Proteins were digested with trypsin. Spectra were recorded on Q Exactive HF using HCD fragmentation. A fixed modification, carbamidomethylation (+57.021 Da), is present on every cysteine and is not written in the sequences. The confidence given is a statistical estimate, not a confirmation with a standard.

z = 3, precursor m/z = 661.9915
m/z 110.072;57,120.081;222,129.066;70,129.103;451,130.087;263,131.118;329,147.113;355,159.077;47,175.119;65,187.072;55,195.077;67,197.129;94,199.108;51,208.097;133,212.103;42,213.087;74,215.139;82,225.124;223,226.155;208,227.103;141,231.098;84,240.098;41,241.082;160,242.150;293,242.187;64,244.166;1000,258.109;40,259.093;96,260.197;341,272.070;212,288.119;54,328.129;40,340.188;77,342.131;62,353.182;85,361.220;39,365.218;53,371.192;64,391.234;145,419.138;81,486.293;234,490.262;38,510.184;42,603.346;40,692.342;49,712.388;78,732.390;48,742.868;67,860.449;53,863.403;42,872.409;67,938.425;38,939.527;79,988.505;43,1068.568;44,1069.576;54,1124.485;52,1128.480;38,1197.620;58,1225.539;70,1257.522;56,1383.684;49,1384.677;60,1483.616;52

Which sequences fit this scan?
LQEETGEEEARPEPELK, near certain, 99%

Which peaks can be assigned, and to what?
147.113 is y1, 260.197 is y2, 486.293 is y4, 712.388 is y6, 939.527 is y8, 1068.568 is y9, 1197.620 is y10, 1383.684 is y12, 692.342 is y12²⁺, 742.868 is y13²⁺, 242.150 is b2, 371.192 is b3, 129.103 is y1-H2O, 130.087 is y1-NH3, 242.187 is y2-H2O, 863.403 is y15-NH3²⁺, 225.124 is b2-NH3, 353.182 is b3-H2O, 288.119 is internal-ETG, 340.188 is internal-PEL, 1069.576 is y9 13C, 1384.677 is y12 13C

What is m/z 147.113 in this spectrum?
m/z 147.113 is labelled y1, which refers to the last residue (K), charge 1+.

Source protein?
Chloride intracellular channel protein 6 (Clic6, Q8BHB9), residues 273 to 289.

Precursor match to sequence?
Compared with the calculated m/z (661.9884), the error amounts to +4.7 ppm.